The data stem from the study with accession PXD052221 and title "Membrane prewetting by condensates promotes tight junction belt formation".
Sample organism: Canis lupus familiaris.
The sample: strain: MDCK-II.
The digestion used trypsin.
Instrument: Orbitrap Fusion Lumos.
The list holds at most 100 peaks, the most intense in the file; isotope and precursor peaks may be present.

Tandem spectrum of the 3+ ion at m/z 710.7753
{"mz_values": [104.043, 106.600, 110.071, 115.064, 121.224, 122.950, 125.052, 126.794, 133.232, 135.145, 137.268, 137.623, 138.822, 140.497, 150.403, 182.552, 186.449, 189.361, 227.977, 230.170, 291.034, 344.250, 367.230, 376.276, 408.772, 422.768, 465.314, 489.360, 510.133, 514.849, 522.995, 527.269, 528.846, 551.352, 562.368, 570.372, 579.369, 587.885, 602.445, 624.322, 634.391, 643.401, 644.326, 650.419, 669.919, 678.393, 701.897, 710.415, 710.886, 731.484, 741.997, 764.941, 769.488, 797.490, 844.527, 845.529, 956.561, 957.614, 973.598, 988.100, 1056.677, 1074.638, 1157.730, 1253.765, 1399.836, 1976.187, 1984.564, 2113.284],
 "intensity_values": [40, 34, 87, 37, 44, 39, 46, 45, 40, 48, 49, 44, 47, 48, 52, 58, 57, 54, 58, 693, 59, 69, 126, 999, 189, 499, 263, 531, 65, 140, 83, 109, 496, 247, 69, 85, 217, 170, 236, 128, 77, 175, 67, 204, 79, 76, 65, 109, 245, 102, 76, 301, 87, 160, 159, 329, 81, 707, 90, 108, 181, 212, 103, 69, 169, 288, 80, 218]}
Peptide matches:
  [TMT6plex]-K[TMT6plex]QELVTQNELLK[TMT6plex] [high, 99%]
Error: +0.6 ppm
Intensity explained: 58%
Backbone bonds with an ion: 9 of 11
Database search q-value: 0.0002
Protein: TNFAIP3-interacting protein 1 (TNIP1, A0A8I3MVD6)
Protein positions: 480-491
Organism: Canis lupus
Order not fixed by the main ion series: K1-E3
Annotation:
376.28 y1
489.36 y2
602.45 y3
731.48 y4
845.53 y5
973.60 y6
1074.64 y7
844.53 b3
422.77 b3(2+)
957.61 b4
1056.68 b5
528.85 b5(2+)
1157.73 b6
579.37 b6(2+)
643.40 b7(2+)
1399.84 b8
764.94 b9(2+)
956.56 y6-17
634.39 b7-18(2+)
230.17 tag ion